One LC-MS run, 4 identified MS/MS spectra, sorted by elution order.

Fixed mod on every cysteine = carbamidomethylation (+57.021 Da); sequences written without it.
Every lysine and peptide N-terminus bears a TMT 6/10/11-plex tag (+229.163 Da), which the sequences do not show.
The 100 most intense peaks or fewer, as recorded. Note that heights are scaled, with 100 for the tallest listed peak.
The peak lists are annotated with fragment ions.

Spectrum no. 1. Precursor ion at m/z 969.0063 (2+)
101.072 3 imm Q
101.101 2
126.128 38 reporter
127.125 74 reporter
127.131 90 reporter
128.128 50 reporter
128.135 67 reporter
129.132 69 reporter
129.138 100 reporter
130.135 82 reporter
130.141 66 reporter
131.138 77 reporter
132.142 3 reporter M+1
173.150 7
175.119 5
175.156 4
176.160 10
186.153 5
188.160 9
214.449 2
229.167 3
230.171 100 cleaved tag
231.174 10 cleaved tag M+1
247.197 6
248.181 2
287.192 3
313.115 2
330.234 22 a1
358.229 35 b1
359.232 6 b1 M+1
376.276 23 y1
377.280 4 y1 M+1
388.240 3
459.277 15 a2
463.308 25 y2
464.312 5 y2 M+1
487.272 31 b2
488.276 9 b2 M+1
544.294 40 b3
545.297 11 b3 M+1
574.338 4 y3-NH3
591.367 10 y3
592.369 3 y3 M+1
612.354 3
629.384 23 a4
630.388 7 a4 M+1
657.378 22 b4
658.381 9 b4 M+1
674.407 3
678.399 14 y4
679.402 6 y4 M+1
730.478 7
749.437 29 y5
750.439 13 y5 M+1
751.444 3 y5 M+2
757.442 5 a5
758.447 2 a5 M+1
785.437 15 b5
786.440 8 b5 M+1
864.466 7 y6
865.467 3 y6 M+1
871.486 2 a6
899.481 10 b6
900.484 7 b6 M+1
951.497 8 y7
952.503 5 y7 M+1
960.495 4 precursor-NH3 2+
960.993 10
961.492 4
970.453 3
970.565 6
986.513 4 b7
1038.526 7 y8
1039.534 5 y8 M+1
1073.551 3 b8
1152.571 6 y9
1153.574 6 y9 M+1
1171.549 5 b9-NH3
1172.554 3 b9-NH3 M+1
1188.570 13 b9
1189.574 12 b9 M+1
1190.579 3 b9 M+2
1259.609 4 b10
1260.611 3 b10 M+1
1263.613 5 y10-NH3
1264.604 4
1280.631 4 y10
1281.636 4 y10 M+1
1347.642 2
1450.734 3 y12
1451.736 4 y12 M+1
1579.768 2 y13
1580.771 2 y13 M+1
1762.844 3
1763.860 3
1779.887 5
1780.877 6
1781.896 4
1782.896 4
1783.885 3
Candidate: QEGIQNSSDASQSK
Probability correct: 0.99
Error: +4.0 ppm | Share of listed intensity explained: 91% | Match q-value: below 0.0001 | Protein match: Xin actin-binding repeat-containing protein 2 (Xirp2, Q4U4S6) | Precursor neutral mass: 1935.998 Da | Order not fixed by the main ion series: none

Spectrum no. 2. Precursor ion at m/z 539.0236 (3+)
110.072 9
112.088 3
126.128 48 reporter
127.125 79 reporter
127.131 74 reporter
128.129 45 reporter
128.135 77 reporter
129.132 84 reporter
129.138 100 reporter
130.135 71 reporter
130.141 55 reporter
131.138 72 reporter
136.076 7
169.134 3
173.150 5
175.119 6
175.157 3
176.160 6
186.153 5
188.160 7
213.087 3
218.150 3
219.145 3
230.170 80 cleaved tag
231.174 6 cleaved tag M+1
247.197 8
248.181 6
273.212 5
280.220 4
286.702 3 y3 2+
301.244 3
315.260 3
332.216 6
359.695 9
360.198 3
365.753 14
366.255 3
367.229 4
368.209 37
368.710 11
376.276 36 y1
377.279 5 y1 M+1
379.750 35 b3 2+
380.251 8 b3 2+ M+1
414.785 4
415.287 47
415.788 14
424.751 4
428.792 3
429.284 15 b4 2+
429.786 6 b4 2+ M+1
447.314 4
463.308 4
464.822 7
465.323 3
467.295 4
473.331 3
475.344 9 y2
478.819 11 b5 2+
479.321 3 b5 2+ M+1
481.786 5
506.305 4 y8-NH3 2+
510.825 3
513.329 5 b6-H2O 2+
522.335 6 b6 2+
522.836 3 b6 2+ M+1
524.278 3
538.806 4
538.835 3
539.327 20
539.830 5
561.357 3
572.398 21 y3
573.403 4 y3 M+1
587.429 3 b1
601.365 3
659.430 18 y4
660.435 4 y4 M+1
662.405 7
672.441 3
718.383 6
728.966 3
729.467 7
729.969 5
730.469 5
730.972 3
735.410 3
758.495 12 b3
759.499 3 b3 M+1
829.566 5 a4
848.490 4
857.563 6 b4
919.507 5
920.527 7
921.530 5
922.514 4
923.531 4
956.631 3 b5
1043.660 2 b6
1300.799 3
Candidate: KGNVVSPVK
Probability correct: 0.99
Error: +3.3 ppm | Share of listed intensity explained: 72% | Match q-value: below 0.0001 | Protein match: Pro-cathepsin H (Ctsh, P49935) | Precursor neutral mass: 1614.049 Da | Order not fixed by the main ion series: G2-N3

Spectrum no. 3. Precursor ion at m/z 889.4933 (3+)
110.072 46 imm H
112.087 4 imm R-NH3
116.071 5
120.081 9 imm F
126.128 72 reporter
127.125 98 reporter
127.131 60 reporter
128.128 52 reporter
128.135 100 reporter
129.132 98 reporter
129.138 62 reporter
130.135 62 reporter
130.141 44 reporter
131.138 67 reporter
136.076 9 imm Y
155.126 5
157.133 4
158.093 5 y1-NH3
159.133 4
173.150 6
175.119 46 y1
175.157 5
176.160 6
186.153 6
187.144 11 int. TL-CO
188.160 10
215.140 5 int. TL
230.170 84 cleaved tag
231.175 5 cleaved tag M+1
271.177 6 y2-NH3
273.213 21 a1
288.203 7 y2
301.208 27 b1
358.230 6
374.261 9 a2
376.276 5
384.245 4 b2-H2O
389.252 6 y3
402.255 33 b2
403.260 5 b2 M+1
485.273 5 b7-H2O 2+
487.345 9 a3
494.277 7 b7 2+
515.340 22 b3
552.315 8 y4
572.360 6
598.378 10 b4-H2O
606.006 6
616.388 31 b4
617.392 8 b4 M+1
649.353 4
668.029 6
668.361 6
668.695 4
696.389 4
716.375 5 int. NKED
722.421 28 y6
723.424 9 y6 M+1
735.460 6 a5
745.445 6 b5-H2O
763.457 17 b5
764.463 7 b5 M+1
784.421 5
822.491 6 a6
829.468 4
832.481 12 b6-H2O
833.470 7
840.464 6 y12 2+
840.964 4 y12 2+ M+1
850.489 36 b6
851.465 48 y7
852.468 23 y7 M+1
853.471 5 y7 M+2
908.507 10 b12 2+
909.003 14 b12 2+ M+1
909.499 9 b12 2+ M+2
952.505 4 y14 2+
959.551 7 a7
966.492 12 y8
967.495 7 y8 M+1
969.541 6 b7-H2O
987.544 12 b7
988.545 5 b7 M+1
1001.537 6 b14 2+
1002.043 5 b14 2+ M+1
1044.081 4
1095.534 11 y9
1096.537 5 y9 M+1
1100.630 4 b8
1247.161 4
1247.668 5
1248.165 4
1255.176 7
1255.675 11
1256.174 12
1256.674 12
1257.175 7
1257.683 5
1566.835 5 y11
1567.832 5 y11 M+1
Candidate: ATLTFSHLNKEDEGLYTIR
Probability correct: 0.99
Error: +3.7 ppm | Share of listed intensity explained: 89% | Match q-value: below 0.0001 | Protein match: Myomesin-1 (Myom1, Q62234) | Precursor neutral mass: 2665.458 Da | Order not fixed by the main ion series: N9-K10

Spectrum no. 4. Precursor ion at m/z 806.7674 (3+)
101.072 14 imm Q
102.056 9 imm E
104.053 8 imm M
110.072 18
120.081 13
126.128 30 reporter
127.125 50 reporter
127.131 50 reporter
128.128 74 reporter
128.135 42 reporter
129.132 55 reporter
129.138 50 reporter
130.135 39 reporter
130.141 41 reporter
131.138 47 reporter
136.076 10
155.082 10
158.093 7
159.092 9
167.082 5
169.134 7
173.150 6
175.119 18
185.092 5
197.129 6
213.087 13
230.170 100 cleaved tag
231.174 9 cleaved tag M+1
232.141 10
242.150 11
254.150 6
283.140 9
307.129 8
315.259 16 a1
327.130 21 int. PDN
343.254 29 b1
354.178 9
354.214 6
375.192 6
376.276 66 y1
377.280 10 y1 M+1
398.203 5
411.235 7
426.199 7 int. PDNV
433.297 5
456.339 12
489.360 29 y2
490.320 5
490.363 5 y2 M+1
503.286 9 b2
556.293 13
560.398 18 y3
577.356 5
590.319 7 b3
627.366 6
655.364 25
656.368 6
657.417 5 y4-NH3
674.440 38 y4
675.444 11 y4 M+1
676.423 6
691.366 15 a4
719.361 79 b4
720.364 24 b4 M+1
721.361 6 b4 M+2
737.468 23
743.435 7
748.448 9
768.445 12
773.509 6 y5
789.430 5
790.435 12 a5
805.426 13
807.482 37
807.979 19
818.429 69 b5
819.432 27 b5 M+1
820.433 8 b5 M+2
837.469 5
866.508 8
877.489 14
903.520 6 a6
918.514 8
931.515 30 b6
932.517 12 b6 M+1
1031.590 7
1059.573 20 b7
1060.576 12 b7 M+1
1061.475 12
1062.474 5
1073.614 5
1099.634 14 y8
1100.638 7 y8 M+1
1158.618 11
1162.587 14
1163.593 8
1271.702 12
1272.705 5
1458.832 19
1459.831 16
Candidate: ICSEVLQMEPDNVNALK
Probability correct: 0.99
Error: +4.3 ppm | Share of listed intensity explained: 69% | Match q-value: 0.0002 | Protein match: DnaJ homolog subfamily C member 3 (Dnajc3, Q91YW3) | Precursor neutral mass: 2417.280 Da | Order not fixed by the main ion series: M8-E9, P10-N12

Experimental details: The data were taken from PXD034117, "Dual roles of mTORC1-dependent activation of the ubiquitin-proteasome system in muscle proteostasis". The sample derives from Mus musculus. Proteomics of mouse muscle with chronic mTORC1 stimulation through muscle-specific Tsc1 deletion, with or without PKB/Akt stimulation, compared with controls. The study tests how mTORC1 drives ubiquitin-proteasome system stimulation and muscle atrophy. Sample details: material: skeletal muscle. The protease used was trypsin. Instrument used: Q Exactive HF.